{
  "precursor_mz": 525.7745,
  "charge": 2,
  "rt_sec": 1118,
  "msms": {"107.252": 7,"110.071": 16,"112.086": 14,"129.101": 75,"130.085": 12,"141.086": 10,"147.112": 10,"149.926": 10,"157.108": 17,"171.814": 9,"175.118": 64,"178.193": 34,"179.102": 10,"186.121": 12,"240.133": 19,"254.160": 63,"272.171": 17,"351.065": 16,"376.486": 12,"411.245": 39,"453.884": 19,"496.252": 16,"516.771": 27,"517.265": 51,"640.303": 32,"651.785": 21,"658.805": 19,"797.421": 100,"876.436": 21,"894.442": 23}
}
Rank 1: RPAAEDVHR
Chance of being right: 0.95
Error: -2.1 ppm; Share of listed intensity explained: 48%; Protein match: Serine/threonine-protein kinase LMTK2 (LMTK2, Q8IWU2); Location: 397-405; Neutral mass: 1049.534 Da
Explained peaks: 110.071 immonium H; 112.086 immonium R-NH3; 157.108 y1-H2O; 175.118 y1; 240.133 internal PAA; 254.160 b2; 411.245 y3; 516.771 prec-H2O++; 517.265 prec-NH3++; 640.303 b6; 876.436 b8; 894.442 y8

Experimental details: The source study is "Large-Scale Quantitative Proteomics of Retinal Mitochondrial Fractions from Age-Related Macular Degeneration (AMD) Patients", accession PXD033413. The sample material stems from Homo sapiens. Sample details: material: retinal pigment epithelium, organelle-enriched fraction; clinical group: no AMD (Minnesota Grading System stage 1). The sample was digested using trypsin. Instrument used: Orbitrap Fusion Lumos.